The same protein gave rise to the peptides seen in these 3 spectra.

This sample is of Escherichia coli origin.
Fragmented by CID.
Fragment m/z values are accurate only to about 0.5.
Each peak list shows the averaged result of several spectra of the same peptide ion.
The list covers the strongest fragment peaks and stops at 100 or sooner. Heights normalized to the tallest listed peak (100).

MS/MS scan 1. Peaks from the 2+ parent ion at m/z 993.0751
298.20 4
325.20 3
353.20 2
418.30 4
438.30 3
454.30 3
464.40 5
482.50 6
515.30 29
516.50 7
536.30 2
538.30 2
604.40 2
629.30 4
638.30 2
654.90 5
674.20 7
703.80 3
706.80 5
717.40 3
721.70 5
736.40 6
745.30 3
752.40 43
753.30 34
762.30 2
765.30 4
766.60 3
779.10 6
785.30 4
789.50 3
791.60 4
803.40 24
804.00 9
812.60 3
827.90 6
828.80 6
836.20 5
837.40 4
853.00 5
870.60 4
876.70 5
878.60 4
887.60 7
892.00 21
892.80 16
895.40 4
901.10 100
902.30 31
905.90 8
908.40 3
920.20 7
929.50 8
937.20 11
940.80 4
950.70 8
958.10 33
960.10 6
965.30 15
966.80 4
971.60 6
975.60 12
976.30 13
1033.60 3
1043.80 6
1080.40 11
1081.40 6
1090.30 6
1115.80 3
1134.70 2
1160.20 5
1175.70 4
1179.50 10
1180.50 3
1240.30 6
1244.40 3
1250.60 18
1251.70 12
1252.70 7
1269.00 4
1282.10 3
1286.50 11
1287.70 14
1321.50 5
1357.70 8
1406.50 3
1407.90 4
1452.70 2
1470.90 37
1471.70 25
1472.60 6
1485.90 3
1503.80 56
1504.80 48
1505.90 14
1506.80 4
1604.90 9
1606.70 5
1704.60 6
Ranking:
  IAPVTPGVAVDLSHIPTAVK | near certain
Matched peaks: 901.10 [y18++] | 1503.80 [y15] | 1504.80 [y15 13C] | 752.40 [y15++] | 1470.90 [b15] | 515.30 [y5] | 803.40 [y16++] | 892.00 [y18-H2O++] | 1250.60 [y12] | 965.30 [y9] | 1251.70 [y12 13C] | 1080.40 [y10] | 1179.50 [y11] | 1604.90 [y16] | 1357.70 [b14] | 887.60 [b10-H2O] | 1081.40 [y10 13C] | 418.30 [y4] | 765.30 [y7] | 454.30 [a5] | 717.40 [b8-H2O] | 1180.50 [y11 13C] | 1485.90 [y15-H2O] | 353.20 [a4] | 1452.70 [b15-H2O]

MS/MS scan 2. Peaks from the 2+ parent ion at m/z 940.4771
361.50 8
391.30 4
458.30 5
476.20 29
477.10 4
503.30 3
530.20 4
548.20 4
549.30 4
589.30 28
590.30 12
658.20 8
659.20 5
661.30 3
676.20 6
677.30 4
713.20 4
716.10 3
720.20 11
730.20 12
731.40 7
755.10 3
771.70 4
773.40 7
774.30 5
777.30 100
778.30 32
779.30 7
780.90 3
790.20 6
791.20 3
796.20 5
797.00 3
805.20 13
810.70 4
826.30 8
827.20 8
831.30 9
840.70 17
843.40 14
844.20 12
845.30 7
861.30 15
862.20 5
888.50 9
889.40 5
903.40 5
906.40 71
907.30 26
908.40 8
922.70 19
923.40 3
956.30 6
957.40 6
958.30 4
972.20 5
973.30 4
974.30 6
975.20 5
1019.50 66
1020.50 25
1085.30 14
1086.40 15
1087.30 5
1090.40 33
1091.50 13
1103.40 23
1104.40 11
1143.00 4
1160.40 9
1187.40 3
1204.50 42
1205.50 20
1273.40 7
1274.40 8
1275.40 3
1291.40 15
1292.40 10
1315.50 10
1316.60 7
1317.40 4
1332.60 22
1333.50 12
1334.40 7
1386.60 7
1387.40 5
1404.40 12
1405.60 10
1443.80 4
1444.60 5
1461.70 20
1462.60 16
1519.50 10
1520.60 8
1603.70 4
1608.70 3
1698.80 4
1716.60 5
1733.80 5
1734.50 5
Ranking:
  LSAFEQNALEGMLDTLK | near certain
Matched peaks: 777.30 [y7] | 906.40 [y8] | 1019.50 [y9] | 1204.50 [y11] | 1090.40 [y10] | 778.30 [y7 13C] | 476.20 [y4] | 589.30 [y5] | 907.30 [y8 13C] | 1020.50 [y9 13C] | 1103.40 [b10] | 1332.60 [y12] | 1205.50 [y11 13C] | 1461.70 [y13] | 1462.60 [y13 13C] | 1086.40 [b10-NH3] | 1291.40 [b12] | 861.30 [b8] | 843.40 [b8-H2O] | 1091.50 [y10 13C] | 1333.50 [y12 13C] | 590.30 [y5 13C] | 1104.40 [b10 13C] | 720.20 [y6] | 1315.50 [y12-NH3] | 1292.40 [b12 13C] | 1519.50 [b14] | 831.30 [y15-H2O++] | 1160.40 [b11] | 658.20 [b6-H2O] | 1520.60 [b14 13C] | 1274.40 [b12-NH3] | 773.40 [b7-NH3] | 1386.60 [b13-H2O] | 1273.40 [b12-H2O] | 1316.60 [y12-NH3 13C] | 974.30 [b9] | 676.20 [b6] | 957.40 [b9-NH3] | 790.20 [b7] | 956.30 [b9-H2O] | 1387.40 [b13-H2O 13C] | 1733.80 [b16] | 1087.30 [b10-NH3 13C] | 862.20 [b8 13C] | 1444.60 [y13-NH3] | 548.20 [b5] | 1603.70 [b15-NH3] | 530.20 [b5-H2O] | 477.10 [y4 13C] | 958.30 [b9-NH3 13C] | 1275.40 [b12-NH3 13C] | 1608.70 [y14] | 791.20 [b7 13C]

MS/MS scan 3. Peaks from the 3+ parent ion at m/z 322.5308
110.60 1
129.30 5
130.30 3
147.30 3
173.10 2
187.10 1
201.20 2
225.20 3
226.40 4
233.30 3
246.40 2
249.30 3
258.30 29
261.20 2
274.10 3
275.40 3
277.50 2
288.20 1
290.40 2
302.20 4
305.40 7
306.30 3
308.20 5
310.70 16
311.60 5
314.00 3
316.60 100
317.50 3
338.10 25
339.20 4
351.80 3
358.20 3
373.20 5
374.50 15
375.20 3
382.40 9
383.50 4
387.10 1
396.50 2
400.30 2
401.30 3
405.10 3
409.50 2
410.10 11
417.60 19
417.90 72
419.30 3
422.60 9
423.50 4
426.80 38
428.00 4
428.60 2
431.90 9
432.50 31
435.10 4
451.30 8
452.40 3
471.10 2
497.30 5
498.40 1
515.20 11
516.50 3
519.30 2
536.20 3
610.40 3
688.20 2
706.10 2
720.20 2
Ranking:
  LSHIPTAVK | near certain
Matched peaks: 316.60 [precursor-H2O+++] | 426.80 [y8++] | 258.30 [y5++] | 338.10 [b3] | 417.60 [y8-H2O++] | 374.50 [y7-H2O++ or y7-NH3++] | 410.10 [b8++] | 515.20 [y5] | 451.30 [b4] | 173.10 [a2]

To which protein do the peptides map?
Malate dehydrogenase (mdh, P61889).

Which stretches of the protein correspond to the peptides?
IAPVTPGVAVDLSHIPTAVK (35-54), LSHIPTAVK (46-54), LSAFEQNALEGMLDTLK (284-300).

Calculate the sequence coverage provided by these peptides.
37 of 312 residues (12%).